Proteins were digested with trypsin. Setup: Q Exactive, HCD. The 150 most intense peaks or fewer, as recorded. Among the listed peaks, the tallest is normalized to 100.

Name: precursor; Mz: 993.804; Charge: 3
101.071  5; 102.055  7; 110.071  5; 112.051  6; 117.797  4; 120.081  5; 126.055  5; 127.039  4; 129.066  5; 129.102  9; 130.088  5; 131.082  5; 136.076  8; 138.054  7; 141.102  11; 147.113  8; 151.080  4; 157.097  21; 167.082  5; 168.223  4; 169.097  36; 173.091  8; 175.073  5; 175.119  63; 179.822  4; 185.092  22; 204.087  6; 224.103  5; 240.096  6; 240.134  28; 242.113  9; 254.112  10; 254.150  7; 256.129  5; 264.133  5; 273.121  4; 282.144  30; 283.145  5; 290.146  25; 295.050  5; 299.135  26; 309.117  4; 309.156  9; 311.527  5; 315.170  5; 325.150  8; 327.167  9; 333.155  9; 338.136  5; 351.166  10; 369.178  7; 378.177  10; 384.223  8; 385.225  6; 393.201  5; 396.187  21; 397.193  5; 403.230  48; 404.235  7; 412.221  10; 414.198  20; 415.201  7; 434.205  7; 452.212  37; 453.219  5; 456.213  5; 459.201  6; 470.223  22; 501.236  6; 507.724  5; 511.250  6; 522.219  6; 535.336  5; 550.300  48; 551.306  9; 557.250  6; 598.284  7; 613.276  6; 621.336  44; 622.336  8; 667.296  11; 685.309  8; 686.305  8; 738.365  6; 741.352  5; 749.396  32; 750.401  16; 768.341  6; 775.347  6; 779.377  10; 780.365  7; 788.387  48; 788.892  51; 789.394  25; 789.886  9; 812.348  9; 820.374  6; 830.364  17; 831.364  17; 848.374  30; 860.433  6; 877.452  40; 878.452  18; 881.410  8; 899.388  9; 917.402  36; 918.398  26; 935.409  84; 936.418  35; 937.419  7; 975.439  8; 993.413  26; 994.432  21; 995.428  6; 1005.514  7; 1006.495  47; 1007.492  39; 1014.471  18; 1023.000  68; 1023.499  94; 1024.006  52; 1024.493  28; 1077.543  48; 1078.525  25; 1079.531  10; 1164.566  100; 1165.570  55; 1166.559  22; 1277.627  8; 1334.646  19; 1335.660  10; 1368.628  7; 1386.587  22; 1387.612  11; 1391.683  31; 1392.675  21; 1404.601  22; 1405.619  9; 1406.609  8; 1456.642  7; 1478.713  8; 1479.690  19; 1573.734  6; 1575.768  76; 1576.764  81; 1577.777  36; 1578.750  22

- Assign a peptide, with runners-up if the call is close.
  PAASSPSSYSPPSSTPSGGLSAEQQAFLDR
Estimated probability: 99%

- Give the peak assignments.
  y10: 1164.566
y20^2+ 13C: 1023.499
b10: 935.409
y15 13C: 1576.764
y15: 1575.768
y20^2+: 1023.000
y1: 175.119
y10 13C: 1165.570
y20^2+ 13C2: 1024.006
y15^2+ 13C: 788.892
y9: 1077.543
y15^2+: 788.387
y3: 403.230
y4: 550.300
y8: 1006.495
y5: 621.336
y7: 877.452
y8 13C: 1007.492
b2: 169.097
b10-H2O: 917.402
y15 13C2: 1577.777
b10 13C: 936.418
y6: 749.396
y13: 1391.683
int(SPP): 282.144
b9: 848.374
b3: 240.134
int(PSGG): 299.135
b10-H2O 13C: 918.398
y2: 290.146
y15^2+ 13C2: 789.394
int(SP): 185.092
int(PPSST): 470.223
int(SP-CO): 157.097
y13 13C: 1392.675
b5-H2O: 396.187
b5: 414.198
y7 13C: 878.452
b9-H2O 13C: 831.364
b9-H2O: 830.364
y6 13C: 750.401
b8-H2O: 667.296
a2: 141.102
y15-H2O^2+: 779.377
int(PSGGL): 412.221
int(PSG): 242.113
b4-H2O: 309.156
b4: 327.167
y4 13C: 551.306
Imm-Y: 136.076
y14: 1478.713
y5 13C: 622.336
b8: 685.309
b10 13C2: 937.419
y3 13C: 404.235
b5 13C: 415.201
Imm-E: 102.055
int(SPPS): 369.178
b7: 598.284
y7-NH3: 860.433
int(PSSYS): 522.219
b6: 511.250
Imm-F: 120.081
Imm-Q: 101.071
int(SPP-H2O): 264.133
b5-H2O 13C: 397.193
int(SSY): 338.136
int(SP-H2O): 167.082
int(PSG-H2O): 224.103
int(SPP) 13C: 283.145
y2-NH3: 273.121

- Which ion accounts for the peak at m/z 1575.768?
  m/z 1575.768 is due to y15, that is, the last 15 residues (PSGGLSAEQQAFLDR), charge 1+.

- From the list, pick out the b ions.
  b2, b3, b4, b5, b6, b7, b8, b9 and b10.

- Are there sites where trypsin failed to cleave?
  No missed cleavages.